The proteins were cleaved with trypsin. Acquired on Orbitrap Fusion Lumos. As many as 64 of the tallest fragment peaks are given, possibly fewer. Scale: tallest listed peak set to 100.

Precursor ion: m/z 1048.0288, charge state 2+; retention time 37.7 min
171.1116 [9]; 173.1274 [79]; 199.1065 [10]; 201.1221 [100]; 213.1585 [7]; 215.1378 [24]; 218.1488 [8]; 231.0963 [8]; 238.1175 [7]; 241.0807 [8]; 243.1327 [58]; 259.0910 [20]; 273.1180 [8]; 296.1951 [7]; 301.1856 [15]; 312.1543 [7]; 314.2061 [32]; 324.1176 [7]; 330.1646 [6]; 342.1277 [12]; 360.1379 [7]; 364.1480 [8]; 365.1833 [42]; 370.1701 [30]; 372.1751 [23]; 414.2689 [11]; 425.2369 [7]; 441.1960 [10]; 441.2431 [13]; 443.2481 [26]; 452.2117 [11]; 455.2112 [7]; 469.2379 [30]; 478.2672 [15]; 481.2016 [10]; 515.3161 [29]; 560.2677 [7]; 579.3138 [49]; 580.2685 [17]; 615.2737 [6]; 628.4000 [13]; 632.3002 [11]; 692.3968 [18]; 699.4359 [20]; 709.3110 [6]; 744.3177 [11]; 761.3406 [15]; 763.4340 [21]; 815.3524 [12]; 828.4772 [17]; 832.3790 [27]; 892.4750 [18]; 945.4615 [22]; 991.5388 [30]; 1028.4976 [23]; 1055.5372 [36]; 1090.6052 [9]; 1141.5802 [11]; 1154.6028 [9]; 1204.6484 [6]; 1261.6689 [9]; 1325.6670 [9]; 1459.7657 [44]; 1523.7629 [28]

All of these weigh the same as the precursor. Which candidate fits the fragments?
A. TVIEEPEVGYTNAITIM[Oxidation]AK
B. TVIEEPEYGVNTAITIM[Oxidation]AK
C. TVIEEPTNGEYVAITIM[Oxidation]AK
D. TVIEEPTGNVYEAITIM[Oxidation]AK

Chosen: D (TVIEEPTGNVYEAITIM[Oxidation]AK).

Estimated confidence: confident
Fragment annotation:
171.1116 → internal PT-CO
173.1274 → a2
199.1065 → internal PT
201.1221 → b2
213.1585 → internal VI
215.1378 → internal IT
218.1488 → y2
231.0963 → internal EE-CO
241.0807 → internal EE-H2O
243.1327 → internal IE
259.0910 → internal EE
273.1180 → internal TGN
296.1951 → b3-H2O
301.1856 → y3-CH4SO
314.2061 → b3
364.1480 → internal YEA
365.1833 → y3
370.1701 → internal PTGN
372.1751 → internal IEE
414.2689 → y4-CH4SO
425.2369 → b4-H2O
443.2481 → b4
469.2379 → internal PTGNV
478.2672 → y4
515.3161 → y5-CH4SO
579.3138 → y5
628.4000 → y6-CH4SO
632.3002 → internal PTGNVY
692.3968 → y6
699.4359 → y7-CH4SO
763.4340 → y7
828.4772 → y8-CH4SO
892.4750 → y8
991.5388 → y9-CH4SO
1055.5372 → y9
1090.6052 → y10-CH4SO
1154.6028 → y10
1204.6484 → y11-CH4SO
1261.6689 → y12-CH4SO
1325.6670 → y12
1459.7657 → y14-CH4SO
1523.7629 → y14